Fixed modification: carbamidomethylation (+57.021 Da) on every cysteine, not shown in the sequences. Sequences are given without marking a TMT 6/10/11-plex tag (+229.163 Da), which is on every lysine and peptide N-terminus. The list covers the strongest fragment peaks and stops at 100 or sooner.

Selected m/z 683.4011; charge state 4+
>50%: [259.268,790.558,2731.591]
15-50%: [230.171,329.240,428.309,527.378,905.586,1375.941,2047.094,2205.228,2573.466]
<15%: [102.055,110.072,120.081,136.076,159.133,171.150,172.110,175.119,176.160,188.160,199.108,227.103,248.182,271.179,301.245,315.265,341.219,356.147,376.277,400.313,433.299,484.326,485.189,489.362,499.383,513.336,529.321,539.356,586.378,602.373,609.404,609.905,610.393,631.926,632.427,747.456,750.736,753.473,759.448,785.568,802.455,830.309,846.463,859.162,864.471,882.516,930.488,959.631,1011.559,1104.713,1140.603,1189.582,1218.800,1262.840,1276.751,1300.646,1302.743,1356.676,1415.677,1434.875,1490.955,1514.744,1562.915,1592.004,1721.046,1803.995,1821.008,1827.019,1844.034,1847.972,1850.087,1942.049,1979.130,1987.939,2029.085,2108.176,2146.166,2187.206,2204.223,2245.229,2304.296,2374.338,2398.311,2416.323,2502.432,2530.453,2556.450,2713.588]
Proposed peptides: {"VVVPEEEETDIKNGKK": "90%"}
Modified residues: only the fixed ones; Precursor mass error: -8.5 ppm; Backbone bonds with an ion: 11 of 15; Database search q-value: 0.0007; Protein: Transcription termination/antitermination protein NusG (nusG, Q06795); Residues the ladder does not order: P4-E5, T9-D10, I11-K12, G14-K15
Labelled peaks: 102.06 is imm. E, 230.17 is whole tag, 301.25 is a1, 329.24 is b1, 356.15 is internal PEE, 376.28 is y1, 400.31 is a2, 428.31 is b2, 485.19 is internal PEEE, 499.38 is a3, 527.38 is b3, 586.38 is internal DIK, 753.47 is b5, 790.56 is y3, 882.52 is b6, 1011.56 is b7, 1140.60 is b8, 1356.68 is b10, 1827.02 is b12, 2187.21 is y13-NH3

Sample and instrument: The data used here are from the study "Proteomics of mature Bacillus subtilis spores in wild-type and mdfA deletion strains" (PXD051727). The sample under study is from Bacillus subtilis PY79. Recorded for this sample: strain: PY79; material: mature spores; extract: high pH reversed-phase peptide fraction; fraction: 3. Cleaved with trypsin. Spectra were acquired on Orbitrap Fusion.